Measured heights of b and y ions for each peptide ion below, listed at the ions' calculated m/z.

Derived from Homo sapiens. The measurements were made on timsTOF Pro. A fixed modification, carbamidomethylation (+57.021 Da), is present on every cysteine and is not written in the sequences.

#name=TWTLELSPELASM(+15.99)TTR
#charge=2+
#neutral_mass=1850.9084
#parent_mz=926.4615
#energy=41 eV
peak;M/Z;Rel. Int.;label
1;276.17;19;y2
2;288.13;100;b2
3;377.21;26;y3
4;389.18;64;b3
5;502.27;35;b4
6;524.25;18;y4
7;611.28;73;y5
8;631.31;50;b5
9;682.32;20;y6
10;744.39;60;b6
11;795.40;34;y7
12;831.42;60;b7
13;924.45;16;y8
14;928.48;20;b8
15;1021.50;83;y9
16;1108.53;62;y10
17;1221.61;20;y11
18;1241.64;5;b11
19;1350.66;24;y12
20;1463.74;5;y13
21;1564.79;12;y14

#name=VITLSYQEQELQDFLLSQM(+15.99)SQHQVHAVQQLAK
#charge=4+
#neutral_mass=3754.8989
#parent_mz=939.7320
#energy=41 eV
peak;M/Z;Rel. Int.;label
1;314.21;94;b3
2;514.32;50;b5
3;587.35;24;y5
4;629.85;59;y11^2
5;677.39;55;b6
6;686.42;36;y6
7;805.45;35;b7
8;918.46;100;y16^2
9;975.00;59;y17^2
10;993.58;34;y9
11;1031.55;54;y18^2
12;1105.08;45;y19^2
13;1162.59;35;y20^2
14;1226.62;72;y21^2
15;1411.72;37;y24^2
16;1540.27;24;y26^2

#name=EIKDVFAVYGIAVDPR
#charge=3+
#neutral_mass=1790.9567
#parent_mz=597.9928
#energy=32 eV
peak;M/Z;Rel. Int.;label
1;272.17;100;y2
2;486.27;24;y4
3;557.30;30;y5
4;585.32;49;b5
5;670.39;27;y6
6;727.41;28;y7
7;732.39;16;b6
8;775.42;23;y14^2
9;803.43;15;b7
10;890.47;21;y8
11;902.50;7;b8
12;1065.56;24;b9

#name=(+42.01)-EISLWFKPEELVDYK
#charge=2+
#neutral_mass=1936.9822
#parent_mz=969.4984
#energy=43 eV
peak;M/Z;Rel. Int.;label
1;310.18;97;y2
2;372.18;84;b3
3;425.20;26;y3
4;485.26;68;b4
5;524.27;21;y4
6;637.36;25;y5
7;671.34;100;b5
8;766.40;41;y6
9;818.41;82;b6
10;992.49;83;y8
11;1120.59;47;y9
12;1267.66;62;y10
13;1301.64;22;b10

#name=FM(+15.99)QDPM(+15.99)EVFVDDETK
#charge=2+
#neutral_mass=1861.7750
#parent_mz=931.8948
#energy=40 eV
peak;M/Z;Rel. Int.;label
1;248.16;37;y2
2;295.11;45;b2
3;377.20;37;y3
4;423.17;68;b3
5;492.23;16;y4
6;538.20;100;b4
7;607.26;93;y5
8;635.25;39;b5
9;706.33;82;y6
10;782.28;31;b6
11;853.39;98;y7
12;911.33;26;b7
13;952.46;27;y8
14;1010.40;24;b8
15;1081.50;32;y9
16;1157.46;25;b9
17;1228.54;26;y10
18;1256.53;6;b10
19;1325.59;26;y11
20;1371.56;20;b11
21;1440.62;5;y12
22;1568.68;44;y13
23;1615.63;40;b13

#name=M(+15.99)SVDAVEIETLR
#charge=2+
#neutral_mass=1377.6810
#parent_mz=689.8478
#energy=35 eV
peak;M/Z;Rel. Int.;label
1;235.07;16;b2
2;288.20;14;y2
3;334.14;80;b3
4;389.25;26;y3
5;449.17;32;b4
6;518.29;56;y4
7;520.21;36;b5
8;619.28;22;b6
9;631.38;55;y5
10;748.32;9;b7
11;760.42;100;y6
12;859.49;69;y7
13;930.53;37;y8
14;990.44;11;b9
15;1045.55;49;y9
16;1144.62;28;y10
17;1231.65;4;y11

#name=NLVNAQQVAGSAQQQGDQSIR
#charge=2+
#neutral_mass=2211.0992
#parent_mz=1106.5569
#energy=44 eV
peak;M/Z;Rel. Int.;label
1;327.20;51;b3
2;375.24;60;y3
3;503.29;84;y4
4;512.28;50;b5
5;618.32;63;y5
6;640.34;100;b6
7;675.34;81;y6
8;768.40;52;b7
9;803.40;26;y7
10;867.47;33;b8
11;931.46;24;y8
12;938.51;73;b9
13;995.53;69;b10
14;1059.52;83;y9
15;1082.56;42;b11
16;1130.55;73;y10
17;1274.61;65;y12
18;1281.65;59;b13
19;1345.65;100;y13
20;1444.71;58;y14
21;1537.77;85;b15